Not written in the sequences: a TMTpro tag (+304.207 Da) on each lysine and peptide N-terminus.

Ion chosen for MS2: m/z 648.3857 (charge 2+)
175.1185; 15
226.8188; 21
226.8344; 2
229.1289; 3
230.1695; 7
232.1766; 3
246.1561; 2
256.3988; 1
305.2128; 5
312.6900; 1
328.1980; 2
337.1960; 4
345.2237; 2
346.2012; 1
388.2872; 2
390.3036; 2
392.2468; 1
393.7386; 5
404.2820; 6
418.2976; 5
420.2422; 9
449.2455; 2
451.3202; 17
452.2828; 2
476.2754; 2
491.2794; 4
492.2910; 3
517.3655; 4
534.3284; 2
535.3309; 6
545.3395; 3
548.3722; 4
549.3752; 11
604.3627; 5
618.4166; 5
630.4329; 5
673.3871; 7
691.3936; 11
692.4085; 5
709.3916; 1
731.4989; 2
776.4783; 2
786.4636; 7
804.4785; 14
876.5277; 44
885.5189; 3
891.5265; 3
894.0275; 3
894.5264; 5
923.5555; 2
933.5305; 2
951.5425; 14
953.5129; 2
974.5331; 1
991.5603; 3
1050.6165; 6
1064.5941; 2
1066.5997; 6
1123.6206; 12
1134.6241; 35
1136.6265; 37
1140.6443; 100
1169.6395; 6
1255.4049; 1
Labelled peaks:
| m/z | ion |
|---|---|
| 175.1185 | y1 |
| 246.1561 | y2 |
| 345.2237 | y3 |
| 492.2910 | y4 |
| 692.4085 | y6 |
| 876.5277 | y8 |
| 420.2422 | b1 |
| 491.2794 | b2 |
| 604.3627 | b3 |
| 691.3936 | b4 |
| 804.4785 | b5 |
| 951.5425 | b6 |
| 1050.6165 | b7 |
| 229.1289 | y2-NH3 |
| 328.1980 | y3-NH3 |
| 673.3871 | b4-H2O |
| 786.4636 | b5-H2O |
| 933.5305 | b6-H2O |
| 392.2468 | a1 |
| 776.4783 | a5 |
| 923.5555 | a6 |
| 305.2128 | tag ion |
Plausible peptides:
1) DALSLFVAR (99%)
Modifications: only the fixed ones | Calculated monoisotopic mass: 1294.7570 Da | Matched intensity: 32% | Backbone bonds with an ion: 8 of 8 | Residues whose order the peaks leave open: none

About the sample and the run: The protein sample was treated with trypsin for digestion. For these measurements the instrument was Orbitrap Fusion Lumos.